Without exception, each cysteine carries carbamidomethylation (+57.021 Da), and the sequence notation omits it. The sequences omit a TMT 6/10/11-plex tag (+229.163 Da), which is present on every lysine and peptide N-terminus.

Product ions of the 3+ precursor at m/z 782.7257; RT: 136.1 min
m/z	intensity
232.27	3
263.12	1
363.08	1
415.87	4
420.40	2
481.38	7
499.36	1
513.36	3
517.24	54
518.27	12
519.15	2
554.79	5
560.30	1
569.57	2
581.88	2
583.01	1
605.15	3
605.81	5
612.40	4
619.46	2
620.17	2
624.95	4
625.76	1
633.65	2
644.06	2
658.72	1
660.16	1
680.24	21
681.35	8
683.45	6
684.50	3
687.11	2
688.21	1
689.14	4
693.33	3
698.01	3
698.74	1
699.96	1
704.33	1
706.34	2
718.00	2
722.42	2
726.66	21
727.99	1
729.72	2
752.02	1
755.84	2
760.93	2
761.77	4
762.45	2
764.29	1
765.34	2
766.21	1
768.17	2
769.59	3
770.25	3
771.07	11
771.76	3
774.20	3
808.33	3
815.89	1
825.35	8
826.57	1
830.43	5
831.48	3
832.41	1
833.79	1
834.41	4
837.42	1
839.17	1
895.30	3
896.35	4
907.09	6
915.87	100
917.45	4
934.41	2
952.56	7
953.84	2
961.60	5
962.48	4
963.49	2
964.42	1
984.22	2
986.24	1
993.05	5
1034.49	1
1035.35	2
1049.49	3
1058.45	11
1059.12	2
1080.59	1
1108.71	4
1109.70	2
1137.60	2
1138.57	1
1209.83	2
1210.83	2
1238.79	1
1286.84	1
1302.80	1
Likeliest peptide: SPVVAFMFTGQGSQYPGMGR
Confidence: 0.99
Runners-up: nothing close
PTMs: only the fixed ones; Calculated mass: 2345.1499 Da; Explained intensity: 66%; Cleavages seen: 13 of 19; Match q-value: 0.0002; Protein: Narbonolide/10-deoxymethynolide synthase PikA1 (PAPYR_8948, A0ABQ8U9J5); Position in protein: 3355-3374
Ion assignments:
232.27 → y2+
517.24 → y5+
680.24 → y6+
808.33 → y7+
895.30 → y8+
952.56 → y9+
1137.60 → y11+
693.33 → y13++
917.45 → y17++
513.36 → b3+
612.40 → b4+
683.45 → b5+
830.43 → b6+
961.60 → b7+
1108.71 → b8+
698.01 → b11++
726.66 → b12++
915.87 → b15++
1058.45 → b18++
624.95 → b10-H2O++
825.35 → b14-H2O++ or b14-NH3++
518.27 → y5+ isotope
681.35 → y6+ isotope
684.50 → b5+ isotope
831.48 → b6+ isotope
962.48 → b7+ isotope
1109.70 → b8+ isotope
1138.57 → y11+ isotope

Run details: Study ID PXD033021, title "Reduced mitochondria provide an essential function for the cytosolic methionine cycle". This sample is of Paratrimastix pyriformis origin. Sample conditions: material: cells; tmt channels: differential centrifugation subcellular fractions (LOPIT). Digestion enzyme: trypsin. Mass spectrometer: Orbitrap Fusion. Fragmentation method: CID. Fragment tolerance: 0.5 m/z.